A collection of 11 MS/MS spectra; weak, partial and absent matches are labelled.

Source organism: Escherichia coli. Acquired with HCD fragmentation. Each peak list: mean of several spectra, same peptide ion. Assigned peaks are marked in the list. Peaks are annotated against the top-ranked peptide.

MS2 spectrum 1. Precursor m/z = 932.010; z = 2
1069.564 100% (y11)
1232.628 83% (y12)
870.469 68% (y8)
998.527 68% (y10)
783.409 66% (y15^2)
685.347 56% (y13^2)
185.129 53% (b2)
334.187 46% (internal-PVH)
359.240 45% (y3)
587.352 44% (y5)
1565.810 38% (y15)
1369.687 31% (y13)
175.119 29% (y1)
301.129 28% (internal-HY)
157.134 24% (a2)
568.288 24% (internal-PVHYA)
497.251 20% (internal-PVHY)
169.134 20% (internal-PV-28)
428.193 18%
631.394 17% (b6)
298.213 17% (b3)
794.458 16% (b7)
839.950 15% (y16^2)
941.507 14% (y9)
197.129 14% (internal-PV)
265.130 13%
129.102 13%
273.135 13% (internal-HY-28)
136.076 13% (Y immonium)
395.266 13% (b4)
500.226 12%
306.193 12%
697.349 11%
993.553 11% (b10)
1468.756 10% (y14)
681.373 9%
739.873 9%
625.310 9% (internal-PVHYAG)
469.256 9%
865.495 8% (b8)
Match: AIIPVHYAGAPADIDAIR
Est. probability: 99%
Intensity explained: 91%

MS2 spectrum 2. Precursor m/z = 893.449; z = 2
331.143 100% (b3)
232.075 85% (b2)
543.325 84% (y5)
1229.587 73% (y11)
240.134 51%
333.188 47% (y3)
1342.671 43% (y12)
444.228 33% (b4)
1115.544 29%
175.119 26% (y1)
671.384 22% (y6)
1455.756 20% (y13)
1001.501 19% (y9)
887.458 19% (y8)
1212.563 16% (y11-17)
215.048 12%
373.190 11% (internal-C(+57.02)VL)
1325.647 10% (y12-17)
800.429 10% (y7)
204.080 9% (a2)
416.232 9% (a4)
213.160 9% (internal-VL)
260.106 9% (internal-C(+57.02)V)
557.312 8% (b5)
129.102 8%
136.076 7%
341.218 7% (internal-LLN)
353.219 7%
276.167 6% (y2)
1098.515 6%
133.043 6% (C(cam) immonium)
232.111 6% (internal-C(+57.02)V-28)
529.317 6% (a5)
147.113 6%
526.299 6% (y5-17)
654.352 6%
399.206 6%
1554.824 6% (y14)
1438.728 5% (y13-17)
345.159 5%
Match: AC(+57.02)VLLNNNSEQPIGTR
Est. probability: 99%
Intensity explained: 83%

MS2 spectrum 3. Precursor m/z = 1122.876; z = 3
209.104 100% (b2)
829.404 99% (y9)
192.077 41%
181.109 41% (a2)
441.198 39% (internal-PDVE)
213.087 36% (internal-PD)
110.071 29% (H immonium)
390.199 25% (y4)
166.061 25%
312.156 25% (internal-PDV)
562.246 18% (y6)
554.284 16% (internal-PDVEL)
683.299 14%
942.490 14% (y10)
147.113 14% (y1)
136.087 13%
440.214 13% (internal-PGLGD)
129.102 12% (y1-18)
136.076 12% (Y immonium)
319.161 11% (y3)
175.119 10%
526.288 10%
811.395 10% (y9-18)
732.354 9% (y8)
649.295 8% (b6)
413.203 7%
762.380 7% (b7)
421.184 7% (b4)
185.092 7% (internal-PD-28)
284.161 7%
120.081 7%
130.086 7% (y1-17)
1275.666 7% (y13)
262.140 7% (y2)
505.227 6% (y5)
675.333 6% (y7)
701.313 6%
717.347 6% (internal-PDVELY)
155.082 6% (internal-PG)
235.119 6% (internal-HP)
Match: AHPDVELYTASIDQGLN(+0.98)EHGYIIPGLGDAGDK
Est. probability: 90%
Intensity explained: 81%

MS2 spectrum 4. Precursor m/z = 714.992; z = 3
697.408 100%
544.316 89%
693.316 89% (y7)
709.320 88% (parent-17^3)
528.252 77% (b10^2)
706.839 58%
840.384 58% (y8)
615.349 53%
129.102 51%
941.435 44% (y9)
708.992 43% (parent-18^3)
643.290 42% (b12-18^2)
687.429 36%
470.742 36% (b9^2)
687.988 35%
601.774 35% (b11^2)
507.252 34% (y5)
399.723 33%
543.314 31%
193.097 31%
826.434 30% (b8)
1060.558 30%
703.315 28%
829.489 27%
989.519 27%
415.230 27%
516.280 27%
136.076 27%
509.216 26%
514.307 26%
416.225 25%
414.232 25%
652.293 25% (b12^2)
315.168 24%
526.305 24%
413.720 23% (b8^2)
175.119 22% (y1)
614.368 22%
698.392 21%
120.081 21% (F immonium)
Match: AGFRLGSHNDM(+15.99)TFGEGTSSR
Est. probability: 90%
Intensity explained: 42%

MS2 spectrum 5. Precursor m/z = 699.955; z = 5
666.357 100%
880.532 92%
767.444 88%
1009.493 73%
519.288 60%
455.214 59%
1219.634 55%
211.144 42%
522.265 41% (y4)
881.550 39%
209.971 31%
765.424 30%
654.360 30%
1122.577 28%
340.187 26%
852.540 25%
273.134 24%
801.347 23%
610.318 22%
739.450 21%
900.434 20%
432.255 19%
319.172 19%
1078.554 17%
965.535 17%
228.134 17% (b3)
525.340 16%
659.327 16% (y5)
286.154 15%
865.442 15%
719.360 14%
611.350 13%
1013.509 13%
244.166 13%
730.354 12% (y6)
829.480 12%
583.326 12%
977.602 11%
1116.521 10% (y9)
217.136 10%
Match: AGVWPLEDNPLVNAPHIQSELVAEWAHPYSR
Est. probability: 60%

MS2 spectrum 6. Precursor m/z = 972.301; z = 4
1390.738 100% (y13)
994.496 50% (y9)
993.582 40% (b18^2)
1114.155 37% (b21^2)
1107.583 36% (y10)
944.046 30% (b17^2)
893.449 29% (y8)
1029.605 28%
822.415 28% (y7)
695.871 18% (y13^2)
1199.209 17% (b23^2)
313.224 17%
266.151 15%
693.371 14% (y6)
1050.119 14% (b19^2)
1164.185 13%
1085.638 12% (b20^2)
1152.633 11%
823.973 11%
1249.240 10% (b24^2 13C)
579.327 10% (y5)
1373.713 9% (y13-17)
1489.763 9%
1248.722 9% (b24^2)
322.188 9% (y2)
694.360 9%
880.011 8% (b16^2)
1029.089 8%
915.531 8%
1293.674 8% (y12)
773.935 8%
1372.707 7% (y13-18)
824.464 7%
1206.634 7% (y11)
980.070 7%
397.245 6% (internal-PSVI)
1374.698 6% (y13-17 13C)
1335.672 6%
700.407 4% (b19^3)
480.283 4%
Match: AGLVPFTLHKPLLEELQVLAGVAVPSVITAENGTVFR
Est. probability: 90%
Intensity explained: 76%

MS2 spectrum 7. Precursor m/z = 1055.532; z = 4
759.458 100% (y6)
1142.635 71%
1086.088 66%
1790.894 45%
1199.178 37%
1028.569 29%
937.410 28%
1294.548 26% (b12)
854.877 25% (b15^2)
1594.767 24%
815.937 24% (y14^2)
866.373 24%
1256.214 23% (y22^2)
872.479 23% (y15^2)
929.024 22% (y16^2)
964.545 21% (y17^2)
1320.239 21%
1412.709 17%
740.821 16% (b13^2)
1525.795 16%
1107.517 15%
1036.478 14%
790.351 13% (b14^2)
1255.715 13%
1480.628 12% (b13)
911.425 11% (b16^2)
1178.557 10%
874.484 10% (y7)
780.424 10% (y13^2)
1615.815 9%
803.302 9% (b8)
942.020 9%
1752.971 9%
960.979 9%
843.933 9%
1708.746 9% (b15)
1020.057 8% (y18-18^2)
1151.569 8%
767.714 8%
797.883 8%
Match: AADTEDEAKFSEWVELLLDQ(+0.98)ALLAERGTLEDPNLFIR
Est. probability: 90%
Intensity explained: 42%

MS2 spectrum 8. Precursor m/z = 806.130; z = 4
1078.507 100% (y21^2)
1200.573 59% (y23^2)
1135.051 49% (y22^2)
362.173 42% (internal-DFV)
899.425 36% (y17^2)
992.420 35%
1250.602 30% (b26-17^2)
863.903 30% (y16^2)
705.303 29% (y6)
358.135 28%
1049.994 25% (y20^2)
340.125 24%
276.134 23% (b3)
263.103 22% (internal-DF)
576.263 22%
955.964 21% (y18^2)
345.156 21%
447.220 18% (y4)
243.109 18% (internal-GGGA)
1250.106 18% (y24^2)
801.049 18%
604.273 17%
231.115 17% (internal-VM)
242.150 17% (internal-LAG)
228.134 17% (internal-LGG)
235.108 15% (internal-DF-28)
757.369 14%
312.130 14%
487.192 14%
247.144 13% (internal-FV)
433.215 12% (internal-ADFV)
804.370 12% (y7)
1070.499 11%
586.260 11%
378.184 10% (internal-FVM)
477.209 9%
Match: AFGGGADFVMLGGMLAGHEESGGRIVEENGEK
Est. probability: 90%
Intensity explained: 73%

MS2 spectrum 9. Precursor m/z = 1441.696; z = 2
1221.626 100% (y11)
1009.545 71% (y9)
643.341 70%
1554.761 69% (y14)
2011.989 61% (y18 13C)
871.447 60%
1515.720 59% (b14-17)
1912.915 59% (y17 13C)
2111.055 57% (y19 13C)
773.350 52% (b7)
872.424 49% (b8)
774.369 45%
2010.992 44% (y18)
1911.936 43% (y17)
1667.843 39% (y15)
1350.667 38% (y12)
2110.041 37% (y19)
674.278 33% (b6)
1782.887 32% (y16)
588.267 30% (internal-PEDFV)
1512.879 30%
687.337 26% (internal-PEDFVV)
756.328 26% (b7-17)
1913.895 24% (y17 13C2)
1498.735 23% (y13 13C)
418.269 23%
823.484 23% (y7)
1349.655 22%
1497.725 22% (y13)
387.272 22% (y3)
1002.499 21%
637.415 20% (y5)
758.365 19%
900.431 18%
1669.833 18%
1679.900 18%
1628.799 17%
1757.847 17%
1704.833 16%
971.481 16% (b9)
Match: ANPEDFVVVEDLGFEPDGEGEHILVR
Est. probability: 99%
Intensity explained: 73%

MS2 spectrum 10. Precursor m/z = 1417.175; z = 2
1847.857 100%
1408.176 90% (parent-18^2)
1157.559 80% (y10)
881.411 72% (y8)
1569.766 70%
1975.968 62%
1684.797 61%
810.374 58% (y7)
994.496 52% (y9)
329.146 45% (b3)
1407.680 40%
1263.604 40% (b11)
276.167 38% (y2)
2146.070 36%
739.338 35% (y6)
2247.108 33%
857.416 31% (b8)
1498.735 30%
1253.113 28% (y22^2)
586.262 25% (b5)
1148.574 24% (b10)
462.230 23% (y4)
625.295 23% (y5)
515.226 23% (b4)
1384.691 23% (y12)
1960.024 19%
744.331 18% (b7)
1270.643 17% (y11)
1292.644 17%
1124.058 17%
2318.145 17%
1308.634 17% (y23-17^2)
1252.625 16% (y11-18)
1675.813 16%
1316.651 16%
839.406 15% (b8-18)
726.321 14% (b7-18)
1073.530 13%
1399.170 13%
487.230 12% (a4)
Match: AEQWATGLKYDAN(+0.98)NIYLAANYGETR
Est. probability: 85%
Alternative assignments: AEQWATGLKYDANN(+0.98)IYLAANYGETR, 15%
Too few site-determining ions to place the modification firmly.
Intensity explained: 59%

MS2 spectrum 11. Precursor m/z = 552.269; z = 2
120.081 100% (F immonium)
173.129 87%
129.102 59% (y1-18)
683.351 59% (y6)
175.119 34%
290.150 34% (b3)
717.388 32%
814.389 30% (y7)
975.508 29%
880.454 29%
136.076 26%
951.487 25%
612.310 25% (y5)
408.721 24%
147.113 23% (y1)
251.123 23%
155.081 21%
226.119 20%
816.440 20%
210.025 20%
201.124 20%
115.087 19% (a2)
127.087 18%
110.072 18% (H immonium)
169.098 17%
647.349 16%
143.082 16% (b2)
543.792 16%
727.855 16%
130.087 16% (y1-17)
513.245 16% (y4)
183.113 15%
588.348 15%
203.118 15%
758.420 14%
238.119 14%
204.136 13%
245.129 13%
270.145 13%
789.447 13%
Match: AAFMAVDNHK
Est. probability: 99%
Intensity explained: 40%